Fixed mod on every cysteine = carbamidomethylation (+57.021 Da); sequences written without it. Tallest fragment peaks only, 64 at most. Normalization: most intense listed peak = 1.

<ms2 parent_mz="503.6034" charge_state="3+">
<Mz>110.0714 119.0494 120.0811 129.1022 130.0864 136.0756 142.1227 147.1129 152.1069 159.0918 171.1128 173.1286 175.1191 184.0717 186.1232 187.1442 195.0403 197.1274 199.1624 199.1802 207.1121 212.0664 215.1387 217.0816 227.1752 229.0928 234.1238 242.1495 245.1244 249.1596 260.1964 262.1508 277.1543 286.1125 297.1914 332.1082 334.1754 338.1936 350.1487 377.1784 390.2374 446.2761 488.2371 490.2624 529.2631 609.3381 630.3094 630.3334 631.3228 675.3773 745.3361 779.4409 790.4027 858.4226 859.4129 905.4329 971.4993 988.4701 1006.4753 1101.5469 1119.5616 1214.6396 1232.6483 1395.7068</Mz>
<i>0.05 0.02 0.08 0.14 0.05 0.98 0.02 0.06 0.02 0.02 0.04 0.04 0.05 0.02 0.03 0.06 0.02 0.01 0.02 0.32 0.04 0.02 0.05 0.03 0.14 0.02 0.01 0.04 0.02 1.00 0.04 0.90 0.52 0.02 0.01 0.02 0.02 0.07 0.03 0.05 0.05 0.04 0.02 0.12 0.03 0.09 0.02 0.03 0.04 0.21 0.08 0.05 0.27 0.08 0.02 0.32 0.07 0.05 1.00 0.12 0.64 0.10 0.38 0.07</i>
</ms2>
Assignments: 175.1191: y1+ +R | 262.1508: y2+ +S | 377.1784: y3+ +D | 490.2624: y4+ +L | 675.3773: y6+ +GK | 338.1936: y6++ | 790.4027: y7+ +D | 905.4329: y8+ +D | 1006.4753: y9+ +T | 1119.5616: y10+ +L | 1232.6483: y11+ +I | 1395.7068: y12+ +Y | 277.1543: b2+ +LY | 390.2374: b3+ +I | 245.1244: y2-NH3+ | 988.4701: y9-H2O+ | 1101.5469: y10-H2O+ | 1214.6396: y11-H2O+ | 249.1596: a2+ | 186.1232: internal GK | 187.1442: internal LT-CO | 197.1274: internal LT-H2O | 199.1802: internal IL-CO | 215.1387: internal LT | 217.0816: internal TD | 227.1752: internal IL | 332.1082: internal TDD | 136.0756: Y immonium
Top candidate: LYILTDDGKLDSR
Posterior probability: 99%
Theoretical neutral mass: 1507.7882 Da
Matched intensity: 85%
Source protein: DUF985 domain-containing protein (NEMVEDRAFT_v1g192342, A7SQ90)
Protein positions: 80-92
Taxon: Nematostella vectensis
Precursor neutral mass: 1507.788 Da
Stretches of unproven order: G8-K9

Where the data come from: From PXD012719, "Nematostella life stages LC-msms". The sample derives from Nematostella vectensis. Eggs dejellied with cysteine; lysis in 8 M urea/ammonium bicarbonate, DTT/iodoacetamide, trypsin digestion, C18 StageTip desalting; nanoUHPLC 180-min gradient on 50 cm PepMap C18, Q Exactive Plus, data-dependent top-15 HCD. Proteins were proteolysed with trypsin. These are deconvoluted peaks, so an ion of higher charge, the precursor included, can appear at its 1+ m/z.